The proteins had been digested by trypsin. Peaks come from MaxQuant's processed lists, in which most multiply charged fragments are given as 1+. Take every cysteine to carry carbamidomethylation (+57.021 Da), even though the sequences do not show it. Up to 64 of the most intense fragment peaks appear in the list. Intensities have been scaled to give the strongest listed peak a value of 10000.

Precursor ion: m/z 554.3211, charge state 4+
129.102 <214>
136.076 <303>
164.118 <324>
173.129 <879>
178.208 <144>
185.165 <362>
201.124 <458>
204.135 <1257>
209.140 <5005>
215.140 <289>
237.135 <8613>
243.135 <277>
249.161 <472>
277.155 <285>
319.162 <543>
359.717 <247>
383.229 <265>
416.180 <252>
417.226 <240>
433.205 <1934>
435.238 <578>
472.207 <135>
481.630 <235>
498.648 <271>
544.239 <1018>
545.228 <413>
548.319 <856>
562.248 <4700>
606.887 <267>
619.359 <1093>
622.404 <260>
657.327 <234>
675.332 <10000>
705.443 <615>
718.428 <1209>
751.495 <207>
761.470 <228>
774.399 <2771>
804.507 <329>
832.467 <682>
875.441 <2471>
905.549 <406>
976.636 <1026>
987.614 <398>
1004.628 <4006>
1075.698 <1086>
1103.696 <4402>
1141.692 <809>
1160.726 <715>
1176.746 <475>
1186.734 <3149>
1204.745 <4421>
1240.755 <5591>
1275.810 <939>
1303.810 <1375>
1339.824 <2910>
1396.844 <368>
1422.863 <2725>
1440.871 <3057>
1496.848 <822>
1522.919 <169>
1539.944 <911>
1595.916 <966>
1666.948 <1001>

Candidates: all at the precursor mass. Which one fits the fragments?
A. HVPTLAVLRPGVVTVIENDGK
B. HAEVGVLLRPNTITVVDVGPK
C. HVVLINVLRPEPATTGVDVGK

Which one? A, HVPTLAVLRPGVVTVIENDGK. Matched b and y ions: 22 for A, 0 for B and 2 for C.

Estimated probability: 99%
Explained peaks: 675.332: y6, 237.135: b2, 1240.755: b12, 209.140: a2, 562.248: y5, 1440.871: b14, 1339.824: b13, 774.399: y7, 1422.863: b14-H2O, 875.441: y8, 433.205: y4, 204.135: y2, 718.428: b7, 619.359: b6, 544.239: y5-H2O, 1666.948: y16, 1595.916: y15, 1539.944: b15, 173.129: int VT-CO, 548.319: b5, 1496.848: y14, 1141.692: b11, 435.238: b4, 319.162: y3, 201.124: int VT, 987.614: b9, 215.140: int TL, 243.135: int IE, 383.229: int PTLA, 416.180: y4-NH3, 359.717: b7(2+), 417.226: b4-H2O, 657.327: y6-H2O, 761.470: b15-H2O(2+), 129.102: y1-H2O, 1522.919: b15-NH3, 472.207: int IEND